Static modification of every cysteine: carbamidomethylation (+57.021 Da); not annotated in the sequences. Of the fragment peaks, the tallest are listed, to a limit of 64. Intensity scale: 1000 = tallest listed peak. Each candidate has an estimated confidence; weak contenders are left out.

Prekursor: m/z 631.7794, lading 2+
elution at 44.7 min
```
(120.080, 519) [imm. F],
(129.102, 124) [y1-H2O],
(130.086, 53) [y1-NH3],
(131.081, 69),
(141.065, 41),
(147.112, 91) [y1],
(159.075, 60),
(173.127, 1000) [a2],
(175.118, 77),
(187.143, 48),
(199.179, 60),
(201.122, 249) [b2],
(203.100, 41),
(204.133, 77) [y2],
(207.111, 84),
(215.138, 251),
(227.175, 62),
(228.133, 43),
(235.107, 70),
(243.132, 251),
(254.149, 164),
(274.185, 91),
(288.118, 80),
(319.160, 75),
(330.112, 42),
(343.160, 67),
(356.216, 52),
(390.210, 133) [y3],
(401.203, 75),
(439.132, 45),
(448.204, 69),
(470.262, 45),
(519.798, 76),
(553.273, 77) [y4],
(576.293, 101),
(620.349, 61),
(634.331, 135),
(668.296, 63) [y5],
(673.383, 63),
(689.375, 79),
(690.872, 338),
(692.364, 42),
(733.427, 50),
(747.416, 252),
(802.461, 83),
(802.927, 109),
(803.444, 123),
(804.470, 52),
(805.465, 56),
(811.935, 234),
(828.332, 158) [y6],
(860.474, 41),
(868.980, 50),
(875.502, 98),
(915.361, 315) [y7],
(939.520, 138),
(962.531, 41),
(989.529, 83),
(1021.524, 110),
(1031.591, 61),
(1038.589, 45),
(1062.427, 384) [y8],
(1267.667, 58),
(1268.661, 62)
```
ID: SIFSCDYWGK, 0.99
Modifications: only the fixed ones; Molecular formula: C58H79N13O17S; Precursor mass error: +0.4 ppm; Backbone bonds with an ion: 8 of 9; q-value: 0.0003; Source protein: EGF-like domain-containing protein (gldi-2, Q7JP80); Species: Caenorhabditis elegans; Stretches of unproven order: S1-I2

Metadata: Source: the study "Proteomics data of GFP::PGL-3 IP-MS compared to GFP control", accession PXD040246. The sample material stems from Caenorhabditis elegans. Digested with trypsin. Spectra were acquired by HCD fragmentation; the instrument was Orbitrap Exploris 480.